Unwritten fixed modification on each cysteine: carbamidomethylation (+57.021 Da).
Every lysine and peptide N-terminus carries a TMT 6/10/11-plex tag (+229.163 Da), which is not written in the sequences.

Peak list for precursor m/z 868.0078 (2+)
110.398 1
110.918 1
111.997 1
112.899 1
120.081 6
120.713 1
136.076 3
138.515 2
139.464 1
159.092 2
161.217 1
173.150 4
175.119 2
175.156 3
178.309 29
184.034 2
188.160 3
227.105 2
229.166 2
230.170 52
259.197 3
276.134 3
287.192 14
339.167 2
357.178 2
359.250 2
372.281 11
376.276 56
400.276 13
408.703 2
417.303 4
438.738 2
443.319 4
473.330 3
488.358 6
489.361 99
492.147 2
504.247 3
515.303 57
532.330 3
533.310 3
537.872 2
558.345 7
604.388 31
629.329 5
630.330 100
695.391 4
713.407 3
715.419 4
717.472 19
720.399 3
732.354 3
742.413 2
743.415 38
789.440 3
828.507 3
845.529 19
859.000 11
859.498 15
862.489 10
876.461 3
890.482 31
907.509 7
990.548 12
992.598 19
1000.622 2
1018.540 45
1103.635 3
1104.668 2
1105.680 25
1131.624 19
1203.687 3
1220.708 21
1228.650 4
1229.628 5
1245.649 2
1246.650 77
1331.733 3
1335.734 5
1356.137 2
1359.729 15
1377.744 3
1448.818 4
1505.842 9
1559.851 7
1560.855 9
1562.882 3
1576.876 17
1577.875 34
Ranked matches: {"GLDDLFQIDIK": "very strong, 99%"}
Chemical formula: C74[13C]8H133N15[15N]2O23
Calculated mass: 1733.9969 Da
Share of listed intensity explained: 79%
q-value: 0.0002
Observed mass: 1734.001 Da
Stretches of unproven order: none
Ions assigned: 376.276 -> y1+; 489.361 -> y2+; 604.388 -> y3+; 717.472 -> y4+; 845.529 -> y5+; 992.598 -> y6+; 1105.680 -> y7+; 1220.708 -> y8+; 1335.734 -> y9+; 1448.818 -> y10+; 287.192 -> b1+; 400.276 -> b2+; 515.303 -> b3+; 630.330 -> b4+; 743.415 -> b5+; 890.482 -> b6+; 1018.540 -> b7+; 1131.624 -> b8+; 1246.650 -> b9+; 1359.729 -> b10+; 359.250 -> y1-NH3+; 828.507 -> y5-NH3+; 1203.687 -> y8-NH3+; 1228.650 -> b9-H2O+; 1229.628 -> b9-NH3+; 259.197 -> a1+; 372.281 -> a2+; 715.419 -> a5+; 862.489 -> a6+; 990.548 -> a7+; 1103.635 -> a8+; 1331.733 -> a10+; 859.000 -> prec-H2O++; 859.498 -> prec-NH3++; 276.134 -> int FQ; 357.178 -> int QID; 504.247 -> int DLFQ; 120.081 -> immonium F; 230.170 -> whole tag

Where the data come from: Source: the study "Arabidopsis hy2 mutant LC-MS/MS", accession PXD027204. Species of origin: Arabidopsis thaliana. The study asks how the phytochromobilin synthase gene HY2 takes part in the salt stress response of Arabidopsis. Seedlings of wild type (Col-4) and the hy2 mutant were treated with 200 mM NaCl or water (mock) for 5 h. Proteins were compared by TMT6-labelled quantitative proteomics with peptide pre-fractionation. Sample conditions: strain: Col-4; material: seedlings; genotype: wild type; medium: half-strength Murashige and Skoog, 1% sucrose, agar; fraction: 5. Protein cleavage by trypsin. Instrument = Orbitrap Fusion Lumos; fragmentation = HCD.